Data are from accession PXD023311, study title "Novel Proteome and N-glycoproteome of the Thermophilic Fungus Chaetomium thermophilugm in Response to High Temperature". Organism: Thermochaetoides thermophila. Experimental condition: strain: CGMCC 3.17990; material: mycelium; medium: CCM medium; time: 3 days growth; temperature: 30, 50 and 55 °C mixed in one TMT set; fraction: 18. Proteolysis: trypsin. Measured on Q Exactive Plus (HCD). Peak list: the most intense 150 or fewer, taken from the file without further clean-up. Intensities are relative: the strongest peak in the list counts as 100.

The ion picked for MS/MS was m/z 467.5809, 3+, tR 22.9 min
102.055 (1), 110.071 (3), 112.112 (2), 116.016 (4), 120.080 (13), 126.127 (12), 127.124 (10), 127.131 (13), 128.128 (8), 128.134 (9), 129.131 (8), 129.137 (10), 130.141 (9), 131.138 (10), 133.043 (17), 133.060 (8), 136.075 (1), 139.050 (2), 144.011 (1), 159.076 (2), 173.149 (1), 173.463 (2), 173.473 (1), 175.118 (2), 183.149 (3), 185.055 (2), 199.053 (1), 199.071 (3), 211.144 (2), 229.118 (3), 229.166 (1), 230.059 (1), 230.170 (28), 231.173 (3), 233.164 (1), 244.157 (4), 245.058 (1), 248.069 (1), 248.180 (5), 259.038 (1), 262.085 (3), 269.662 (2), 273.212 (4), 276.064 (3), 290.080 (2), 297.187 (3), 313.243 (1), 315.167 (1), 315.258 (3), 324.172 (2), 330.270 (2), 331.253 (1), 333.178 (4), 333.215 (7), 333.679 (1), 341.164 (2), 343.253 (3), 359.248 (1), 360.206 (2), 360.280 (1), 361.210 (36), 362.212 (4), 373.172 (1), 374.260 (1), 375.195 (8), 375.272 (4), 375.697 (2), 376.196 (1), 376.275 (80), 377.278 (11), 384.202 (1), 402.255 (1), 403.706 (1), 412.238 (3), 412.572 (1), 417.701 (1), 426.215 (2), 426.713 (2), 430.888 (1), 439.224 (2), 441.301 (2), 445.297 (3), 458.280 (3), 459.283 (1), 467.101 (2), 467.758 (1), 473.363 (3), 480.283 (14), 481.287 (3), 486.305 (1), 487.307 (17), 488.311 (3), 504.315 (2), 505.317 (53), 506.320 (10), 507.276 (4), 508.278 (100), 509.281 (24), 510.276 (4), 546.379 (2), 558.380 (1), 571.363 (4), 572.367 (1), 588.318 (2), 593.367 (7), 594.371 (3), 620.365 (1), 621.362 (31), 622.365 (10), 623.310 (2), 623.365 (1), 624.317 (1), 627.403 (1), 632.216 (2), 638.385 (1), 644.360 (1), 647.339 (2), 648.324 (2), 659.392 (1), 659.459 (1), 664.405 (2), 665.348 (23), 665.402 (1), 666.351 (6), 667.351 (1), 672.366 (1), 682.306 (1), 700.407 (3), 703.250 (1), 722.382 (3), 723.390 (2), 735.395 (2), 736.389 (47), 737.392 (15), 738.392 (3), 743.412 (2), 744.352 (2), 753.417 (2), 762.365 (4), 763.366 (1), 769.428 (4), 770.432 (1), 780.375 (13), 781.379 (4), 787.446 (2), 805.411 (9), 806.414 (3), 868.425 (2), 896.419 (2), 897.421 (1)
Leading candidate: (+229.16)-MFIDC(+57.02)EK(+229.16), probability 99%
PTMs: a TMT 6/10/11-plex tag on the N-terminus, carbamidomethylation on C5 and a TMT 6/10/11-plex tag on K7 | Theoretical neutral mass: 1399.7245 Da | Precursor error: -2.6 ppm | Cleavages seen: 6 of 6 | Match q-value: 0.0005 | Protein: CRAL-TRIO domain-containing protein (CTHT_0016350, G0S286) | Measured neutral mass: 1399.721 Da
Fragment annotation: 508.278 b2, 376.275 y1, 505.317 y2, 736.389 b4, 361.210 b1, 621.362 b3, 230.170 whole tag, 509.281 b2 M+1, 665.348 y3, 133.043 imm. C(cam), 487.307 y2-H2O, 737.392 b4 M+1, 480.283 a2, 780.375 y4, 120.080 imm. F, 127.131 reporter, 126.127 reporter, 377.278 y1 M+1, 506.320 y2 M+1, 131.138 reporter, 129.137 reporter, 127.124 reporter, 622.365 b3 M+1, 130.141 reporter, 128.134 reporter, 129.131 reporter, 128.128 reporter, 593.367 a3, 333.215 a1, 666.351 y3 M+1, 362.212 b1 M+1, 762.365 y4-H2O, 333.178 y3^2+, 781.379 y4 M+1, 244.157 y2-H2O^2+, 738.392 b4 M+2, 488.311 y2-H2O M+1, 276.064 internal-DC(+57.02), 262.085 internal-C(+57.02)E-CO, 481.287 a2 M+1, 231.173 whole tag M+1, 594.371 a3 M+1, 229.118 internal-ID, 868.425 a5, 324.172 y3-H2O^2+, 896.419 b5, 648.324 y3-NH3, 647.339 y3-H2O, 290.080 internal-C(+57.02)E, 359.248 y1-NH3, 248.069 internal-DC(+57.02)-CO, 102.055 imm. E, 623.365 b3 M+2, 333.679 y3^2+ M+1, 667.351 y3 M+2, 897.421 b5 M+1, 763.366 y4-H2O M+1